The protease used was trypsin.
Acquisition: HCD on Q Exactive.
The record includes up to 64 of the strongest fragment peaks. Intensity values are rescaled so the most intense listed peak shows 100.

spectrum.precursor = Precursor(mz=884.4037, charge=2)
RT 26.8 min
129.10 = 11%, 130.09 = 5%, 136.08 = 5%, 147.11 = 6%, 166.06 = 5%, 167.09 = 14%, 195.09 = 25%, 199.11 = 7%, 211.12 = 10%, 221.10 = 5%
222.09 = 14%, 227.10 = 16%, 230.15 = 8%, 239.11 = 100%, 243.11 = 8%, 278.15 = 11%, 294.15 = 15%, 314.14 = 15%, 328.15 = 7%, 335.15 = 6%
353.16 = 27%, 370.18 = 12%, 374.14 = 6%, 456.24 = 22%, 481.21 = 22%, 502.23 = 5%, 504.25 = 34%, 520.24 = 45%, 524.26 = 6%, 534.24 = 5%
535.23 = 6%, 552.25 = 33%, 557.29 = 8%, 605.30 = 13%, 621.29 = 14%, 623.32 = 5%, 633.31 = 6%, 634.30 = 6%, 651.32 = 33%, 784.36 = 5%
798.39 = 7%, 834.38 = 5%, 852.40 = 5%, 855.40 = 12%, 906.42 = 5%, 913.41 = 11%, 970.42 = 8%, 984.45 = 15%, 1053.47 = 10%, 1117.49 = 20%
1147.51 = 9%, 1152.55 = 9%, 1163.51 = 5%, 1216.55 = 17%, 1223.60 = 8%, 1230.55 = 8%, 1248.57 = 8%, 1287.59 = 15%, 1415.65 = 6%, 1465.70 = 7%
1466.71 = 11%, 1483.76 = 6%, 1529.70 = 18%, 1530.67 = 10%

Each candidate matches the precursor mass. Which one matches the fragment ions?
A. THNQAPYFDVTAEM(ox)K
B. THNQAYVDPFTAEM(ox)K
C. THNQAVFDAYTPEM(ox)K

THNQAVFDAYTPEM(ox)K, listed as C. Per candidate, the matched b and y ions number 10 for A, 11 for B and 22 for C.

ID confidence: confident, 99%
Annotated peaks:
m/z 147.11: y1
m/z 294.15: y2
m/z 520.24: y4
m/z 621.29: y5
m/z 784.36: y6
m/z 855.40: y7
m/z 970.42: y8
m/z 1117.49: y9
m/z 1216.55: y10
m/z 1287.59: y11
m/z 1415.65: y12
m/z 1529.70: y13
m/z 239.11: b2
m/z 353.16: b3
m/z 481.21: b4
m/z 552.25: b5
m/z 651.32: b6
m/z 798.39: b7
m/z 913.41: b8
m/z 984.45: b9
m/z 1147.51: b10
m/z 1248.57: b11
m/z 129.10: y1-H2O
m/z 130.09: y1-NH3
m/z 230.15: y2-CH4SO
m/z 456.24: y4-CH4SO
m/z 502.23: y4-H2O
m/z 557.29: y5-CH4SO
m/z 906.42: y8-CH4SO
m/z 1152.55: y10-CH4SO
m/z 1223.60: y11-CH4SO
m/z 1465.70: y13-CH4SO
m/z 221.10: b2-H2O
m/z 335.15: b3-H2O
m/z 534.24: b5-H2O
m/z 535.23: b5-NH3
m/z 633.31: b6-H2O
m/z 1230.55: b11-H2O
m/z 211.12: a2
m/z 524.26: a5
m/z 623.32: a6
m/z 199.11: internal TP
m/z 227.10: internal PE
m/z 243.11: internal NQ
m/z 314.14: internal NQA
m/z 328.15: internal TPE
m/z 374.14: internal PEM(ox)
m/z 136.08: imm(Y)
m/z 1466.71: y13-CH4SO iso1